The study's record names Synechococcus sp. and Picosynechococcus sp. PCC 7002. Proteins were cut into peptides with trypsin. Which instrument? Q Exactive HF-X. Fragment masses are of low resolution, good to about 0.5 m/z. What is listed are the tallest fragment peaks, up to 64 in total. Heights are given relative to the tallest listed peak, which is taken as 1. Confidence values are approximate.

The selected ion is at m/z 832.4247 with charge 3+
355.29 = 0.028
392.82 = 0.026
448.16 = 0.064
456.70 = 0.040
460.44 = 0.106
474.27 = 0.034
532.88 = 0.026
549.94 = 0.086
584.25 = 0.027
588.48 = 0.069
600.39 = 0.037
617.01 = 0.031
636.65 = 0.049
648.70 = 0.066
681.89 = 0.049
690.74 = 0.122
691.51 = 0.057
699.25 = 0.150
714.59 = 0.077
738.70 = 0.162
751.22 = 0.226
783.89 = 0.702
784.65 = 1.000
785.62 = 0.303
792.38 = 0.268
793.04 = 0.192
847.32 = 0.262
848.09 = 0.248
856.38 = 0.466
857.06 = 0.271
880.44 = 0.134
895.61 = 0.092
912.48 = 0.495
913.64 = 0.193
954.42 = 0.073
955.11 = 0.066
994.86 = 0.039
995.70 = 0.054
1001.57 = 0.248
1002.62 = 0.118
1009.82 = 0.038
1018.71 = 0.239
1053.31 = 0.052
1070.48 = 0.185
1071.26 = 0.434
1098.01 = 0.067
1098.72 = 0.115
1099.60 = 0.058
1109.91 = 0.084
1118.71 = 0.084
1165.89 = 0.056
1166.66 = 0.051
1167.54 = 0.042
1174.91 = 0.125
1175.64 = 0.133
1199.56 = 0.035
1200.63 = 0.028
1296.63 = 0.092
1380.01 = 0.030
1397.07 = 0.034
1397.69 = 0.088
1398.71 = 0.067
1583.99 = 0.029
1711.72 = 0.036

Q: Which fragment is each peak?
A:
460.44,y4
588.48,y5 +Q
784.65,y7 +PV
392.82,y7^2
912.48,y8 +Q
1098.72,y9 +W
549.94,y9^2
600.39,y10^2 +T
751.22,y13^2 +GDE
880.44,b8
995.70,b9 +D
584.25,b11^2 +GD
1296.63,b12 +E
1397.69,b13 +T
699.25,b13^2
1583.99,b14 +W
792.38,b14^2
1711.72,b15 +Q
856.38,b15^2
954.42,b17^2 +PV
1118.71,b20^2 +QSL
355.29,y3-H2O
895.61,y8-NH3
1053.31,b19-H2O^2
1109.91,b20-H2O^2
1018.71,b18^2 or y18^2
785.62,y7 M+1
913.64,y8 M+1
1099.60,y9 M+1
1398.71,b13 M+1

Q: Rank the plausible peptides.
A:
1. NTLMHIAVDGDETWQPVQSLLK (confidence 99%)

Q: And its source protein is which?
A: Large ribosomal subunit protein uL10 (rplJ, B1XJH0, Picosynechococcus sp.), residues 57 to 78.

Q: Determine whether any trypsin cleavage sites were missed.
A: None.

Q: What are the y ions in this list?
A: y4, y5, y7, y8, y9, y10 and y13.